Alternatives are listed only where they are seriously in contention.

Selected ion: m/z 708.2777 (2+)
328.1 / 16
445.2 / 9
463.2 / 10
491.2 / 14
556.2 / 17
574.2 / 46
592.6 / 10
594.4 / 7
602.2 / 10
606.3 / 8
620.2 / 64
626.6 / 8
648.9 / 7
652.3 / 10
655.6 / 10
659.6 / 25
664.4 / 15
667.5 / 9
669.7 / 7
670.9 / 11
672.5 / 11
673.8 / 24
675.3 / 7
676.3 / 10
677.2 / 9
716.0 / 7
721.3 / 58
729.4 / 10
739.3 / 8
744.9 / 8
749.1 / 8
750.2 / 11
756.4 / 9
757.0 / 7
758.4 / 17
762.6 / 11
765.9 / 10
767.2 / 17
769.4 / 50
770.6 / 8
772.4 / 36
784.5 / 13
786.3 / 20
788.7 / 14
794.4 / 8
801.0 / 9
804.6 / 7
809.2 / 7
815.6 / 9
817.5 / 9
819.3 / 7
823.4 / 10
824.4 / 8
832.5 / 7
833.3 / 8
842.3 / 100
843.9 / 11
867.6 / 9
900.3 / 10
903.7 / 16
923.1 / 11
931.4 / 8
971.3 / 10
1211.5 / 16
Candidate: DSLEEFPDDYEG
Confidence: fairly high, 90%
Other contenders: -
PTMs: none
Formula: C61H82N12O27
Monoisotopic mass: 1414.5412 Da
Intensity explained: 26%
From protein: 40 kDa peptidyl-prolyl cis-trans isomerase (wis2, Q11004)
Organism: Schizosaccharomyces pombe
Observed mass: 1414.541 Da
Residues the ladder does not order: D1-E4, P7-Y10, E11-G12
Assignments: y7 842.3; y8 971.3; b4 445.2; b5 574.2; b6 721.3; b10 1211.5; b5-H2O 556.2

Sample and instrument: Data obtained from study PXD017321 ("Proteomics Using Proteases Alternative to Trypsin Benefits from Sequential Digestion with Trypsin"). The material is from Schizosaccharomyces pombe OY26. The mass spectrometer used was LTQ Orbitrap Elite, with CID as the fragmentation method. Low-resolution MS/MS; allow 0.5 m/z on fragment masses.